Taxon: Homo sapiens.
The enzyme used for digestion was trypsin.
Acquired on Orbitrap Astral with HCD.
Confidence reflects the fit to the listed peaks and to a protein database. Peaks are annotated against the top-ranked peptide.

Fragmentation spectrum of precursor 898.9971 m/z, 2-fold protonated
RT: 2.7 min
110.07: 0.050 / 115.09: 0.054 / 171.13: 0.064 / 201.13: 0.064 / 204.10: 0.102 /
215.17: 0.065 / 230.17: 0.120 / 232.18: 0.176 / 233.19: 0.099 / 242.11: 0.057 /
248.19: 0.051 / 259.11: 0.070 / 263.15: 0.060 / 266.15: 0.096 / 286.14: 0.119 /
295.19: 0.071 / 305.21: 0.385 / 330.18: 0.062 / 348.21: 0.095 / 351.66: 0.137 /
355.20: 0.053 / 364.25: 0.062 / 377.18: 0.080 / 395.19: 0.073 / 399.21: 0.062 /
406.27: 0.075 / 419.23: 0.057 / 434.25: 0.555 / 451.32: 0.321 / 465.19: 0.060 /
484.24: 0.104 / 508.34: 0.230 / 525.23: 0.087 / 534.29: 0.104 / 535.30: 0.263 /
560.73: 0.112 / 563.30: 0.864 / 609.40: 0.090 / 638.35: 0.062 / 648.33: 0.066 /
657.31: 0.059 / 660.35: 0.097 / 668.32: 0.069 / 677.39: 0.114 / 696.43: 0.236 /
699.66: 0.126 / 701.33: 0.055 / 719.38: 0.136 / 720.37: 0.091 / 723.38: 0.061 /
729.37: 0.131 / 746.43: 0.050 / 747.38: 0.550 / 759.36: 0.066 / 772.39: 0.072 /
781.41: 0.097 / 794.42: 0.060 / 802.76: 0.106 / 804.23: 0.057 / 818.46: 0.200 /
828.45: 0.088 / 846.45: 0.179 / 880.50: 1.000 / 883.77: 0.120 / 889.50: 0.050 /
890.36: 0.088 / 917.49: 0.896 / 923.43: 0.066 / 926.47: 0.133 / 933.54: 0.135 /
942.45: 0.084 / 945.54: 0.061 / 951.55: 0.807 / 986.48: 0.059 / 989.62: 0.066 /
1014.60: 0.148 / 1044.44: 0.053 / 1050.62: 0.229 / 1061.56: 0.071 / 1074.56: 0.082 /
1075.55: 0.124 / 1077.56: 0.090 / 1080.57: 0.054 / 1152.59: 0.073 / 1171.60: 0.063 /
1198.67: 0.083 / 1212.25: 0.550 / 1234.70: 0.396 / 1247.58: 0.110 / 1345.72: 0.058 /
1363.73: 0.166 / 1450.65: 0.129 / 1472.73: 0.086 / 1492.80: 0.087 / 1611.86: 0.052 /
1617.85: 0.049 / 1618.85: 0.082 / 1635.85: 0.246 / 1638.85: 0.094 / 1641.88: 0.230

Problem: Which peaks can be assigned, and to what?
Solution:
- 451.32: y1 +K(tmtpro)
- 508.34: y2 +G
- 609.40: y3 +T
- 696.43: y4 +S
- 880.50: y6 +PS
- 951.55: y7 +A
- 1050.62: y8 +V
- 1234.70: y10 +PS
- 1363.73: y11 +E
- 434.25: b1 +(tmtpro)-E
- 563.30: b2 +E
- 660.35: b3 +P
- 747.38: b4 +S
- 846.45: b5 +V
- 917.49: b6 +A
- 933.54: y7-H2O
- 1345.72: y11-H2O
- 729.37: b4-H2O
- 828.45: b5-H2O
- 406.27: a1
- 535.30: a2
- 818.46: a5
- 889.50: a6
- 355.20: int(PSVA)
- 305.21: cleaved tag

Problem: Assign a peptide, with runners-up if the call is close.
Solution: (tmtpro)-EEPSVAPSSTGK(tmtpro)
Estimated confidence: 0.99